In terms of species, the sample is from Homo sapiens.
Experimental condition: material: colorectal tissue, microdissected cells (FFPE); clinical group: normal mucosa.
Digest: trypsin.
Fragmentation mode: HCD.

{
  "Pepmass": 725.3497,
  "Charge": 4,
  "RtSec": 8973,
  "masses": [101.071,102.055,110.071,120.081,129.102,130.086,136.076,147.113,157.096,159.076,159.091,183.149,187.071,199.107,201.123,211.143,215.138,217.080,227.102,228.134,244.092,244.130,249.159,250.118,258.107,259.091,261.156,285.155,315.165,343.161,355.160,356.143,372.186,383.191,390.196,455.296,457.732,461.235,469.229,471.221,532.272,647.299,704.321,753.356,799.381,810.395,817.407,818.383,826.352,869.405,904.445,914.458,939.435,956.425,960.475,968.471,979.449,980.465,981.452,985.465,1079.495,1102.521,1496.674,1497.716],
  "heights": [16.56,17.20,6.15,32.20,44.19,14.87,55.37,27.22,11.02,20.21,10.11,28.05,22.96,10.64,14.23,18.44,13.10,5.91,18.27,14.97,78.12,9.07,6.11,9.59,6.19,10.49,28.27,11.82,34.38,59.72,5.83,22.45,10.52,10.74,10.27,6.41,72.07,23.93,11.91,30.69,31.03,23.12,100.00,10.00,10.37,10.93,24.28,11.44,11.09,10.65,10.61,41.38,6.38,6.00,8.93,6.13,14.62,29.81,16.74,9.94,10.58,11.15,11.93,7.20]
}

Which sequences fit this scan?
DAGVQPEEISYINAHATSTPLGDAAENK
How sure: 99%
Alternative assignments: none close

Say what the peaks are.
mz,ion
101.071,immonium Q
102.055,immonium E
110.071,immonium H
129.102,y1-H2O
130.086,y1-NH3
136.076,immonium Y
147.113,y1
157.096,internal GV
159.076,a2
183.149,internal PL-CO
187.071,b2
199.107,internal TP
201.123,internal IS
211.143,internal PL
227.102,internal PE
228.134,internal VQ
244.092,b3
244.130,y2-NH3
258.107,internal DAA
259.091,internal EE
261.156,y2
285.155,internal GVQ
315.165,a4
343.161,b4
355.160,internal QPE
356.143,internal PEE
372.186,y3-H2O
383.191,internal PLGD
390.196,y3
457.732,y9^2
461.235,y4
469.229,internal PEEI
471.221,b5
532.272,y5
647.299,y6
704.321,y7
817.407,y8
826.352,b8
914.458,y9
939.435,b9
980.465,y19^2

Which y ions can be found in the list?
y1, y2, y3, y4, y5, y6, y7, y8, y9 and y19.

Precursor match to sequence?
The computed m/z is 725.3493; the error is therefore +0.6 ppm.

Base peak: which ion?
m/z 704.321 is identified as y7, representing the last 7 residues (GDAAENK), charge 1+.